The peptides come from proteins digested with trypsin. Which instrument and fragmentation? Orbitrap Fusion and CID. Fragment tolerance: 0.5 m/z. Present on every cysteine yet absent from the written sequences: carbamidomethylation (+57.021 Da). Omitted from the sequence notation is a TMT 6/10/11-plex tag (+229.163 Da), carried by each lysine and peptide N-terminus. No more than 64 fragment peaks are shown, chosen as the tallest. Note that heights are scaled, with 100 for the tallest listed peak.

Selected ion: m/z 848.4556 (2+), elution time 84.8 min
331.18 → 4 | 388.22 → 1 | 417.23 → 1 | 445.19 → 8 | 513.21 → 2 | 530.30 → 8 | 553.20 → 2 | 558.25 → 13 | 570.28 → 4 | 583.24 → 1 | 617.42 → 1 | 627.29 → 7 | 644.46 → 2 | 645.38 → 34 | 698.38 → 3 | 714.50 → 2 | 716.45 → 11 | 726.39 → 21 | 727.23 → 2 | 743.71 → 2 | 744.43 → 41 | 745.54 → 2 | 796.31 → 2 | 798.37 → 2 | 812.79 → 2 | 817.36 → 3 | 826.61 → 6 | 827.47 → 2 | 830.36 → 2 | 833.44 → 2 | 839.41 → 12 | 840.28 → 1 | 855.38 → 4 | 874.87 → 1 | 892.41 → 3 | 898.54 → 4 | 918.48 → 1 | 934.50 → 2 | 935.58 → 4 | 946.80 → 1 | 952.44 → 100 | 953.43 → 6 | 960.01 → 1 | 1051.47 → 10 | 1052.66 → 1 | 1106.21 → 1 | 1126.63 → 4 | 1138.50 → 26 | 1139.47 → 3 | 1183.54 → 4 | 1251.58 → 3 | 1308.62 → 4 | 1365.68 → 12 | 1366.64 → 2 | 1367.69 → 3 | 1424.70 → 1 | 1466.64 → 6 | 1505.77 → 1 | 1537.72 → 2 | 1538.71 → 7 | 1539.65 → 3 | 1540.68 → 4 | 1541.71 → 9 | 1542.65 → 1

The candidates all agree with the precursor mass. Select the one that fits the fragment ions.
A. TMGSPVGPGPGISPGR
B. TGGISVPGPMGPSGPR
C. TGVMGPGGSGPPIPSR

Which one? B, TGGISVPGPMGPSGPR. Matching the b and y ions to the spectrum gives 4 for A, 21 for B and 4 for C.

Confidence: very high
Peak assignments: b1 (331.18) | b2 (388.22) | b3 (445.19) | y5 (513.21) | a4 (530.30) | b4 (558.25) | y6 (570.28) | b5-H2O (627.29) | b5 (645.38) | a6 (716.45) | b6-H2O (726.39) | b6-H2O isotope (727.23) | b6 (744.43) | b6 isotope (745.54) | y8 (798.37) | parent-H2O²⁺ (839.41) | y9 (855.38) | b8 (898.54) | y10 (952.44) | y10 isotope (953.43) | y11 (1051.47) | y11 isotope (1052.66) | b10 (1126.63) | y12 (1138.50) | y12 isotope (1139.47) | b11 (1183.54) | y13 (1251.58) | y14 (1308.62) | y15 (1365.68) | y15 isotope (1366.64) | b13 (1367.69) | b14 (1424.70)